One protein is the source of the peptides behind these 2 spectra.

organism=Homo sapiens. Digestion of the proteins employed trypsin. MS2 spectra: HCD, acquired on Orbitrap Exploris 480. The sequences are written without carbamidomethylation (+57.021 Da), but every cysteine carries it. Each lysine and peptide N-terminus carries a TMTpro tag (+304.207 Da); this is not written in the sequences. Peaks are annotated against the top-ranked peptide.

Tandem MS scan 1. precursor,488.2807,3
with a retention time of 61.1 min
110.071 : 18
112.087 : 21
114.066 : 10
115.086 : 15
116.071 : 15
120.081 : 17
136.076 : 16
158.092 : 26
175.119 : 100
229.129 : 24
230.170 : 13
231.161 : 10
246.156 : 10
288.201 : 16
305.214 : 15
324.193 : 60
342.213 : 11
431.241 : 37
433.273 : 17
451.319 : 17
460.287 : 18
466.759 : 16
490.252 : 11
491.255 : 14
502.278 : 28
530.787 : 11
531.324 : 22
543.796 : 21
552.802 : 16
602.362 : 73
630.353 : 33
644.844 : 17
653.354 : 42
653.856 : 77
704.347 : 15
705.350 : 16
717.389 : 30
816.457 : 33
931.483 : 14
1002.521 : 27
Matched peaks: immonium R-NH3 (112.087) | y1-NH3 (158.092) | y1 (175.119) | y2-NH3 (229.129) | b1^2 (231.161) | y2 (246.156) | cleaved tag (305.214) | b3^2 (324.193) | y3-NH3 (342.213) | b5^2 (431.241) | y4 (460.287) | b6^2 (466.759) | b7^2 (502.278) | y5 (531.324) | b8-H2O^2 (543.796) | b8^2 (552.802) | y6 (602.362) | b3-NH3 (630.353) | y7 (717.389) | y8 (816.457) | y9 (931.483) | y10 (1002.521)
Matches:
- RADVDAATLAR 99%

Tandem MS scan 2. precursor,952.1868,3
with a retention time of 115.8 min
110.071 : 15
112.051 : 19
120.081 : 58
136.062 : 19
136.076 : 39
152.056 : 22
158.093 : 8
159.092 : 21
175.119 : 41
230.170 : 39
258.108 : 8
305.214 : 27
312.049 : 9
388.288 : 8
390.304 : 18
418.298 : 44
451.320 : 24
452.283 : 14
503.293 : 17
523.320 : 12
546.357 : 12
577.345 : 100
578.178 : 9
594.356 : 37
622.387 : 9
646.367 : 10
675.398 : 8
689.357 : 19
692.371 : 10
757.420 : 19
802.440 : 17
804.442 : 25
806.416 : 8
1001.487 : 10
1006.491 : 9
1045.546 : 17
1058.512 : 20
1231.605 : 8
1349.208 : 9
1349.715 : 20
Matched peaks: immonium F (120.081) | y1-NH3 (158.093) | y1 (175.119) | int. QE (258.108) | cleaved tag (305.214) | a1 (390.304) | b1 (418.298) | b2 (546.357) | y5 (577.345) | b3 (675.398) | y6 (692.371) | b4 (804.442) | y7 (806.416) | y9 (1006.491)
Matches:
- LQEEIQLKEEAENN[+0.9840]LAAFR 98%

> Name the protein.
Desmin (DES, P17661).

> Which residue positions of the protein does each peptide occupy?
LQEEIQLKEEAENNLAAFR (194-212), RADVDAATLAR (212-222).

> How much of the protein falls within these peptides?
Coverage = 29/470 residues = 6%.